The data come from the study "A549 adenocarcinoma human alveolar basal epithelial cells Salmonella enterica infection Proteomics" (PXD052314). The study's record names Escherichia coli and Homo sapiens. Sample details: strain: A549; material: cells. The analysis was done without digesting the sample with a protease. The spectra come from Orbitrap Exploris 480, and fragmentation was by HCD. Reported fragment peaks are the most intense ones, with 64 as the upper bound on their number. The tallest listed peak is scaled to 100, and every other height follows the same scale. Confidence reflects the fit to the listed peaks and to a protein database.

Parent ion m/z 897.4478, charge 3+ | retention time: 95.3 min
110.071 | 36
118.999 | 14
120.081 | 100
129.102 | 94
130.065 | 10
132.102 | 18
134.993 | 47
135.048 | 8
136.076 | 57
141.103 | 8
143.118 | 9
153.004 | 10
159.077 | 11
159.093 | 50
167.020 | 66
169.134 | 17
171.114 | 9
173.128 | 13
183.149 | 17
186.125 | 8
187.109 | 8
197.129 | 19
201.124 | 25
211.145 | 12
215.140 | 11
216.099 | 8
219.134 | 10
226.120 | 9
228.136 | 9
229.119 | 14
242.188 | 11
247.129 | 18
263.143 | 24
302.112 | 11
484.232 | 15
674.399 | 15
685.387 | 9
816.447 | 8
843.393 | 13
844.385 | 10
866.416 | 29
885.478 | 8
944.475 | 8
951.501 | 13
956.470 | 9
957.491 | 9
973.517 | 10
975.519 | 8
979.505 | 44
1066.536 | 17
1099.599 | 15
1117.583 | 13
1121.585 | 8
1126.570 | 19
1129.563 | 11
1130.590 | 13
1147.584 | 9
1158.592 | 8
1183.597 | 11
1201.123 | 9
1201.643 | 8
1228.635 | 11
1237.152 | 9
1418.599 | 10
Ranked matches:
1) AQFHPDGLIFGTGTMDSQIKIWDL, probability 90%
Theoretical neutral mass: 2689.3210 Da
Share of listed intensity explained: 37%
Bonds covered: 10 of 23
Protein's organism: Homo sapiens
Neutral mass: 2689.322 Da
Order taken from the database: A1-H4, P5-L8, T12-M15, D16-I19, K20-I21
Assigned peaks: immonium F at 120.081, immonium W at 159.093, b9 at 979.505, immonium H at 110.071, b8 at 866.416, b10 at 1126.570, y1 at 132.102, y2 at 247.129, b4 at 484.232, y9-H2O at 1099.599, y5 at 674.399, y2-H2O at 229.119, y9 at 1117.583, a9 at 951.501, b11 at 1183.597, b21²⁺ at 1129.563, int(GTG) at 216.099